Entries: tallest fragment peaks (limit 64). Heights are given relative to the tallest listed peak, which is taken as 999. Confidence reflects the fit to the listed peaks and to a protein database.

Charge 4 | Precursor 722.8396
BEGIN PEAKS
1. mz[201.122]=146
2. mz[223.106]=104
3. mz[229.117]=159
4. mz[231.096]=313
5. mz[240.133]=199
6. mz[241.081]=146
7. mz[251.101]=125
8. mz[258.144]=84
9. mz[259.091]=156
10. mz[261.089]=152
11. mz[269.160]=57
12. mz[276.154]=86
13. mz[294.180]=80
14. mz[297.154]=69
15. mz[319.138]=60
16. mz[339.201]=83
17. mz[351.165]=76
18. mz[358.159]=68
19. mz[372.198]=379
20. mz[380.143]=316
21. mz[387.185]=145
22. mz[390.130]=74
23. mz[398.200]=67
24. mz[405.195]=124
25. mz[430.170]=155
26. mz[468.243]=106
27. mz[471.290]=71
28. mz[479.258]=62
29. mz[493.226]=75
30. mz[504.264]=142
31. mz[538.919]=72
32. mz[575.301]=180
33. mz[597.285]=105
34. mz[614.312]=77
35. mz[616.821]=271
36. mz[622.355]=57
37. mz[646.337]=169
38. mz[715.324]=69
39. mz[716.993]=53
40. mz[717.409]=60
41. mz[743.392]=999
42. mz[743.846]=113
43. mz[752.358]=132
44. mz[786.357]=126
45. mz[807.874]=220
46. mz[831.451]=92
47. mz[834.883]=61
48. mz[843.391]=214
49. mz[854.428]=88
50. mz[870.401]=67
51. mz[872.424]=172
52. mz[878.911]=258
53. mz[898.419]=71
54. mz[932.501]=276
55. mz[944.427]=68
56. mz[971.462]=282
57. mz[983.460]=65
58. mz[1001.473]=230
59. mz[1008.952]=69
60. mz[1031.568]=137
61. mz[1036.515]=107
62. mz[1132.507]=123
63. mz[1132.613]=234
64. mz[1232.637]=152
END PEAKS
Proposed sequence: VEEKQEEVKEEEQAAMEEPAAVEEK (confidence 0.99)
Chemical formula: C120H194N30O50S; Precursor error: +0.4 ppm; Intensity explained: 66%; Cleavages seen: 16 of 24; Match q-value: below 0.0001; Organism: Sparus aurata; Observed mass: 2887.329 Da; Order not fixed by the main ion series: V1-E2, K4-Q5, E6-V8, K9-E12, E24-K25
Fragment annotation: a2 = 201.122 | b2 = 229.117 | int(EE-CO) = 231.096 | int(PAA) = 240.133 | int(EE-H2O) = 241.081 | y2-H2O = 258.144 | int(EE) = 259.091 | int(ME) = 261.089 | y2 = 276.154 | int(PAAV) = 339.201 | b3 = 358.159 | y7 2+ = 372.198 | y3-H2O = 387.185 | int(MEE) = 390.130 | y3 = 405.195 | b4-H2O = 468.243 | y4 = 504.264 | b13 3+ = 538.919 | y5 = 575.301 | b5-NH3 = 597.285 | b5 = 614.312 | y6 = 646.337 | y7 = 743.392 | b12 2+ = 743.846 | b13 2+ = 807.874 | b14-NH3 2+ = 834.883 | b14 2+ = 843.391 | y8-H2O = 854.428 | b15-NH3 2+ = 870.401 | y8 = 872.424 | b15 2+ = 878.911 | b16 2+ = 944.427 | b8 = 971.462 | y9-H2O = 983.460 | y9 = 1001.473 | b17 2+ = 1008.952 | y10 = 1132.507

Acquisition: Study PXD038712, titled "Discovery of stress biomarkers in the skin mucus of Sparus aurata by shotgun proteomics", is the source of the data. The sample was obtained from Sparus aurata. Sample details: material: skin mucus; treatment: hypoxia. The proteins underwent trypsin digestion. For these measurements the instrument was Q Exactive.